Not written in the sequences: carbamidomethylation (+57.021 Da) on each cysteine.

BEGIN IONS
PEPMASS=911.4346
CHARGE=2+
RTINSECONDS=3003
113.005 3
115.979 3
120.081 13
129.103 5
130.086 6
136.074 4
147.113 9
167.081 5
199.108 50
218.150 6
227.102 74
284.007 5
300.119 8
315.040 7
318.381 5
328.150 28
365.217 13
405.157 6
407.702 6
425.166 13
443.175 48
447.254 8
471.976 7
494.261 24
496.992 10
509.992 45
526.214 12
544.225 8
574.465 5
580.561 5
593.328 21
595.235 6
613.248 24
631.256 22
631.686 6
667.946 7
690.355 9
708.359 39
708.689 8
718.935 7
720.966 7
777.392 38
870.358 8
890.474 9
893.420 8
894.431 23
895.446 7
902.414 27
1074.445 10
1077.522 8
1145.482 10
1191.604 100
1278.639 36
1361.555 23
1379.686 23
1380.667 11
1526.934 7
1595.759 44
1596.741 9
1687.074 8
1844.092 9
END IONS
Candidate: PETDTSPSLWDVEFAK (almost certain)
Elemental formula: C82H120N18O29; Cleavages seen: 12 of 15; Source protein: Small ribosomal subunit protein mS31 (MRPS31, Q92665)
Peak assignments: 120.081 -> F immonium; 129.103 -> y1-H2O; 130.086 -> y1-NH3; 147.113 -> y1; 199.108 -> a2; 218.150 -> y2; 227.102 -> b2; 328.150 -> b3; 365.217 -> y3; 425.166 -> b4-H2O; 443.175 -> b4; 494.261 -> y4; 526.214 -> b5-H2O; 544.225 -> b5; 593.328 -> y5; 613.248 -> b6-H2O; 631.256 -> b6; 708.359 -> y6; 894.431 -> y7; 1077.522 -> y9-NH3; 1191.604 -> y10; 1278.639 -> y11; 1379.686 -> y12; 1595.759 -> y14

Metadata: Sample species: Homo sapiens. The experiment used HCD for fragmentation.